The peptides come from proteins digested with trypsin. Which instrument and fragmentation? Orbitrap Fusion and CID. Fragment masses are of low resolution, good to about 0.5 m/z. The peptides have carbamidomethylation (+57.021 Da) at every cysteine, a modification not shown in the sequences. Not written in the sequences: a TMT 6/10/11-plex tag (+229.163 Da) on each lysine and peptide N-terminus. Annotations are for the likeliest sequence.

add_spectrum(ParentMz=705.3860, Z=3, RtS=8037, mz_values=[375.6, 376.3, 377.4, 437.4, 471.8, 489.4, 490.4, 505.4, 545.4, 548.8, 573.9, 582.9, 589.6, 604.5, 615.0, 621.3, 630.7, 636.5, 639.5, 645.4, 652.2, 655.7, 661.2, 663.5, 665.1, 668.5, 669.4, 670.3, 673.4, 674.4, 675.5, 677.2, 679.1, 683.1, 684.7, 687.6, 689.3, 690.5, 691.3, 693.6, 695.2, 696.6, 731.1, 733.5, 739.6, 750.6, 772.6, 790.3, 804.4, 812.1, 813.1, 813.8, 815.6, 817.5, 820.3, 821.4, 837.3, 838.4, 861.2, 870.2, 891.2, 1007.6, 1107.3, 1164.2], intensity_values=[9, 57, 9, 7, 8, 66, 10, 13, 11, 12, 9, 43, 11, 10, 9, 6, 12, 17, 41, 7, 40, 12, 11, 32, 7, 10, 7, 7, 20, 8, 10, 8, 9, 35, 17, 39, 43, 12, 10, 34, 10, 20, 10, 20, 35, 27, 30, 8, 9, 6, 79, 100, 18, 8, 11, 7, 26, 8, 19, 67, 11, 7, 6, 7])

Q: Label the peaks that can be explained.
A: 376.3: y1, 377.4: y1+i, 489.4: y2, 490.4: y2+i, 545.4: b9-H2O^2, 573.9: b10-H2O^2, 582.9: b10^2, 636.5: y3, 639.5: b11^2, 683.1: b12^2, 689.3: b5, 731.1: b13-H2O^2, 733.5: y4-NH3, 750.6: y4, 790.3: b6, 813.8: b14^2, 870.2: b15^2, 1007.6: y7

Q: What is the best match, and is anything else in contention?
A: AASETTTSEGLSNFLK, probability 99%